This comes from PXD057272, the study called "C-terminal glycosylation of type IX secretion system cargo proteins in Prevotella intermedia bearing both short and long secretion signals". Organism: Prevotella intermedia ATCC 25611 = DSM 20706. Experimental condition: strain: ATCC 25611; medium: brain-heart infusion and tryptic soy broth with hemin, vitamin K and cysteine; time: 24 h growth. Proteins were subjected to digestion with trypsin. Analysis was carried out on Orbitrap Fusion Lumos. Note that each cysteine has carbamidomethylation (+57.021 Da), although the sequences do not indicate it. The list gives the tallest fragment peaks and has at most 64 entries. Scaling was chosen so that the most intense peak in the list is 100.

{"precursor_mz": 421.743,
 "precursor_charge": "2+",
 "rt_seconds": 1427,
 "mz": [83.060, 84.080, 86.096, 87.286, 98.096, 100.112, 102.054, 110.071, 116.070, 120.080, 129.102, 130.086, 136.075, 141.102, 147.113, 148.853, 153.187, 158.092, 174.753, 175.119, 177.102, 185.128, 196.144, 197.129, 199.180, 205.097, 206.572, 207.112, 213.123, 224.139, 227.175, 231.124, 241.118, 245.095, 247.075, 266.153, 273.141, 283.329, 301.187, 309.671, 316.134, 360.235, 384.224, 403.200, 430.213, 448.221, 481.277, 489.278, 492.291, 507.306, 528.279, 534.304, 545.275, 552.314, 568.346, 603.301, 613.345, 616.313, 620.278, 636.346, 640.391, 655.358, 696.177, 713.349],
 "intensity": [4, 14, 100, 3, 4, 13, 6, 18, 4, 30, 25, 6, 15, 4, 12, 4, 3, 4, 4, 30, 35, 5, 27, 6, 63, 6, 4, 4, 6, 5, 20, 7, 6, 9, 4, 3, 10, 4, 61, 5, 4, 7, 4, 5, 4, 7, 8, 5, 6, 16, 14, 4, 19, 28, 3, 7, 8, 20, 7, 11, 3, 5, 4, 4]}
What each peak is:
y1 147.113
y3 301.187
y4 448.221
y5 545.275
y5++ 273.141
y6 616.313
b2 227.175
y1-H2O 129.102
y1-NH3 130.086
y4-CH4SO 384.224
y4-H2O 430.213
y5-CH4SO 481.277
y6-CH4SO 552.314
a2 199.180
int. APM[Oxidation] 316.134
immonium K-NH3 84.080
immonium L/I 86.096
Potential peptides:
* IIAPM[Oxidation]PGK	99%
Modifications: oxidation on M5
Chemical formula: C38H67N9O10S
Calculated mass: 841.4732 Da
Intensity explained: 51%
Bond coverage: 5 of 7
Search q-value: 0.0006
Order not shown by the fragments: P6-G7